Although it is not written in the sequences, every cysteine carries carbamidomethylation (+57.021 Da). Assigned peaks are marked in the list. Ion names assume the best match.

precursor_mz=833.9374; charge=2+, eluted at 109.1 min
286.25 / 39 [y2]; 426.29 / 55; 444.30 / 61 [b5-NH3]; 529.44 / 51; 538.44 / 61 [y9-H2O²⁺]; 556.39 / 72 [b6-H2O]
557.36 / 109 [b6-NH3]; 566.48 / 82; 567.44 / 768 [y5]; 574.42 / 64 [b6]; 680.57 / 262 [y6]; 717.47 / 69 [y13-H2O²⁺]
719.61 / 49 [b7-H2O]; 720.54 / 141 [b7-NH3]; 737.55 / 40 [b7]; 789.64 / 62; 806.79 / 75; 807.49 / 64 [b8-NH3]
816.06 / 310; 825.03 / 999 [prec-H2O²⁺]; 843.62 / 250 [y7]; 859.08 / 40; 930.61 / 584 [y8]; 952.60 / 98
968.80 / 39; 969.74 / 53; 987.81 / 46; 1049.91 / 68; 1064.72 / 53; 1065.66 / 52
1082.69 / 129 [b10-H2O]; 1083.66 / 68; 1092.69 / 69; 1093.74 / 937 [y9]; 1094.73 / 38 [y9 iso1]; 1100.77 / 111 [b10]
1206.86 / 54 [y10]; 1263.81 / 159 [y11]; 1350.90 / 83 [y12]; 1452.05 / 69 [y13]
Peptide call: QSTSGIYSYLPLATR(+10.01)
Estimated confidence: 99%
PTMs: a heavy SILAC label on R15 | Error: +0.1 ppm | Intensity explained: 81% | Backbone bonds with an ion: 10 of 14 | Order taken from the database: Q1-S2, P11-A13, T14-R15

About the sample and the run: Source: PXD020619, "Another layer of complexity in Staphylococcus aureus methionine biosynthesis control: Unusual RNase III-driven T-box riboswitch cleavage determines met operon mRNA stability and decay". The biological material was derived from Staphylococcus aureus subsp. aureus str. Newman. Cleaved with trypsin. The fragments were produced by CID. Low-resolution MS/MS; allow 0.5 m/z on fragment masses.